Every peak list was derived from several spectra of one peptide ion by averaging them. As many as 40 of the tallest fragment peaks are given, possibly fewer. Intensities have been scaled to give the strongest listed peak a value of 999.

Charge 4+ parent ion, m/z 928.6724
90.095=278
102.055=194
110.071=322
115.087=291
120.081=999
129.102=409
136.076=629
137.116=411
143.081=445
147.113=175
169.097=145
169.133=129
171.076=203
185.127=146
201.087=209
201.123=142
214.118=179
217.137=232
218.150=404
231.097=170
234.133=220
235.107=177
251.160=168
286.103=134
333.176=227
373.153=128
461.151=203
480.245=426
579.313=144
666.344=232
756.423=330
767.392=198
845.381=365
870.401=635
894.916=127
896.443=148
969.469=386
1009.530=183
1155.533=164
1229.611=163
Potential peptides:
* AAAEGEMKGVLGYTEDDVVSTDFNGEVC[+57.0215]TSVFDAK (confidence 90%)
Calculated mass: 3710.6604 Da; Taxon: Escherichia coli; Residues whose order the peaks leave open: E4-G9, V10-G25, E26-C28
Explained peaks: E immonium (102.055) | a2 (115.087) | F immonium (120.081) | y1-H2O (129.102) | Y immonium (136.076) | b2 (143.081) | y1 (147.113) | internal AE (201.087) | y2-NH3 (201.123) | b3 (214.118) | y2 (218.150) | internal TE (231.097) | y3 (333.176) | internal TEDD (461.151) | y4 (480.245) | y5 (579.313) | y6 (666.344) | y7 (767.392) | b9 (845.381) | y10 (1155.533)

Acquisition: The sample material stems from Escherichia coli. Fragmentation by HCD.